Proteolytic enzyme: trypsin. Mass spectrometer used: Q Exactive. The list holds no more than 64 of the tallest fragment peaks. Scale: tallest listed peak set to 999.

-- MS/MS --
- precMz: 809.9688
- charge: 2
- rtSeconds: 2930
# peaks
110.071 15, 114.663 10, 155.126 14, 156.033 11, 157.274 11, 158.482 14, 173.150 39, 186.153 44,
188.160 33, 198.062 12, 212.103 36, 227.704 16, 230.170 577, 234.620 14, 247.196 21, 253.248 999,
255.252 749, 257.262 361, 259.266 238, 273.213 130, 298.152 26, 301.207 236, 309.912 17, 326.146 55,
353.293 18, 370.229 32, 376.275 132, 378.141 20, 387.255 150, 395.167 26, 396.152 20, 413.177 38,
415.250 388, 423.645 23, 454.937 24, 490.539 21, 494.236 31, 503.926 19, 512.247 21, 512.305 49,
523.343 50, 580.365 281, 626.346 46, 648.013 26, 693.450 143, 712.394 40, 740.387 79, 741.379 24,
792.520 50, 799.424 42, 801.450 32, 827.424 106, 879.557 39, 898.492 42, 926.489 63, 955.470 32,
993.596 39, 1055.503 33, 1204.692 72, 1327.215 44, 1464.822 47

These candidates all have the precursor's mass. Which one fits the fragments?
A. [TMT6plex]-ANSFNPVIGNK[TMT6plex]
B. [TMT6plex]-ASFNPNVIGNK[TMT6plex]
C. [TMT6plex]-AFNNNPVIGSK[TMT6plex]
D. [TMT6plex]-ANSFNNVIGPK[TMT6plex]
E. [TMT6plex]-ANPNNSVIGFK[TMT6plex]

E, i.e. [TMT6plex]-ANPNNSVIGFK[TMT6plex].

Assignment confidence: 99%
Labelled peaks:
- 376.275: y1 +K[TMT6plex]
- 523.343: y2 +F
- 580.365: y3 +G
- 693.450: y4 +I
- 792.520: y5 +V
- 879.557: y6 +S
- 993.596: y7 +N
- 1204.692: y9 +PN
- 301.207: b1 +[TMT6plex]-A
- 415.250: b2 +N
- 512.305: b3 +P
- 626.346: b4 +N
- 740.387: b5 +N
- 827.424: b6 +S
- 926.489: b7 +V
- 273.213: a1
- 387.255: a2
- 712.394: a5
- 799.424: a6
- 898.492: a7
- 801.450: parent-NH3++
- 326.146: internal-NPN
- 413.177: internal-PNNS
- 512.247: internal-PNNSV
- 230.170: cleaved tag